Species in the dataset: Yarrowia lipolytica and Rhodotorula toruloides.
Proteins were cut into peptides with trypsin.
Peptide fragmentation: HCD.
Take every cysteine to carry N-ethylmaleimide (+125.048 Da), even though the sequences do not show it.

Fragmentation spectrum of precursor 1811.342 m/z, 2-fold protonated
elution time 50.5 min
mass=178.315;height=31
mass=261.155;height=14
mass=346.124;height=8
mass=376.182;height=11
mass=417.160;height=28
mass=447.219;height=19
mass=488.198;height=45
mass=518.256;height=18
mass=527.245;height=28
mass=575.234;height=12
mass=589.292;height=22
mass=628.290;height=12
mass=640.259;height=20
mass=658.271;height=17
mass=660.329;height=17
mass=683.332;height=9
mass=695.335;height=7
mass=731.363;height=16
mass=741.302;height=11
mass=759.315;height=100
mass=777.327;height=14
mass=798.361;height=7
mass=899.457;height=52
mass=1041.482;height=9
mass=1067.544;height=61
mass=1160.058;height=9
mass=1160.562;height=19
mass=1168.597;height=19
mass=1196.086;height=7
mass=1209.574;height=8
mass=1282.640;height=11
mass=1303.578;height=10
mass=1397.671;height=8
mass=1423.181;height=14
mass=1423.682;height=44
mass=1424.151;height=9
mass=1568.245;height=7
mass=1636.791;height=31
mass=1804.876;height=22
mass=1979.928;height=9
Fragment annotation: y(2) (261.155), b(3) (346.124), y(3) (376.182), b(4) (417.160), y(4) (447.219), b(5) (488.198), y(5) (518.256), PAASEA internal (527.245), b(6) (575.234), y(6) (589.292), b(7)-H2O (658.271), y(7) (660.329), y(8) (731.363), b(8)-H2O (759.315), b(8) (777.327), y(10) (899.457), y(12) (1067.544), y(26)²⁺ (1160.058), y(26)²⁺ isotope (1160.562), y(13) (1168.597), y(14) (1282.640), b(14) (1303.578), y(15) (1397.671), y(32)²⁺ (1423.181), y(32)²⁺ isotope (1423.682), y(18) (1636.791), y(20) (1804.876)
Match: [Acetyl]-STDAASTTPAASEAPATASSPAPAADNTPAPAAAAAADNK
ID confidence: 0.99
Not ruled out: none in contention
Chemical formula: C149H237N43O62
Monoisotopic mass: 3620.6714 Da
Share of listed intensity explained: 82%
Bond coverage: 20 of 39
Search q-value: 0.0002
Order not shown by the fragments: S1-D3, P9-A14, P15-S20, P21-A22, P23-A25, P29-A30, P31-A32, N39-K40